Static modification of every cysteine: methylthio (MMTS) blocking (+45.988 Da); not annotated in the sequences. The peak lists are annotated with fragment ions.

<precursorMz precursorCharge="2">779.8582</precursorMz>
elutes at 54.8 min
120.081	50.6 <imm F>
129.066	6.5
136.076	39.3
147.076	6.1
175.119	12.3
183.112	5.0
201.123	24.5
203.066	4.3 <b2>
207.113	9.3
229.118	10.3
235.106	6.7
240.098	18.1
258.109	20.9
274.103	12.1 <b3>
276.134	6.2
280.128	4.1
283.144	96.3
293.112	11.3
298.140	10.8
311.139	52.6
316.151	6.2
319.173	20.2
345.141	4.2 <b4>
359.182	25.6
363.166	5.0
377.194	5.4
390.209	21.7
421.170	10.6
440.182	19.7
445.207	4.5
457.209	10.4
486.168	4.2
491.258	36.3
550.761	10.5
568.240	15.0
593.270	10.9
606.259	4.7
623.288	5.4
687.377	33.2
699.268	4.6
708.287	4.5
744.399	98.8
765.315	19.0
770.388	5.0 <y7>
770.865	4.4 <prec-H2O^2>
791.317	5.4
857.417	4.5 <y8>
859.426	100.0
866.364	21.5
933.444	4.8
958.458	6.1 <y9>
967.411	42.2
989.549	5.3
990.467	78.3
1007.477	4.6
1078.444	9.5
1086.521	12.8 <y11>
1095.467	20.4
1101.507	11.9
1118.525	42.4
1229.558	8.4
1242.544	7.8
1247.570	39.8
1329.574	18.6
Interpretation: SDAAQGATSASFNFGK
Conf.: 90%
Mods: none
Theoretical neutral mass: 1557.7059 Da
Intensity explained: 8%
Cleavages seen: 7 of 15
From protein: Nuclear pore complex protein Nup50 (Nup50, O08587)
Observed mass: 1557.702 Da
Order not fixed by the main ion series: S1-D2, G6-A7, A10-K16

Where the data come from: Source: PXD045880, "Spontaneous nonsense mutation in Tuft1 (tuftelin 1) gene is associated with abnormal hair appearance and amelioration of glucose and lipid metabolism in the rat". Species sampled: Rattus norvegicus. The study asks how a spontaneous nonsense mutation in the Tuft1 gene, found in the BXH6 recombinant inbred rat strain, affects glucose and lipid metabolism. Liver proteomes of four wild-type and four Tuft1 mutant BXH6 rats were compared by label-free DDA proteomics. Recorded for this sample: strain: BXH6 recombinant inbred; material: liver; genotype: Tuft1 nonsense mutant. enzyme=trypsin. Fragmentation by HCD; spectra measured on Orbitrap Exploris 480.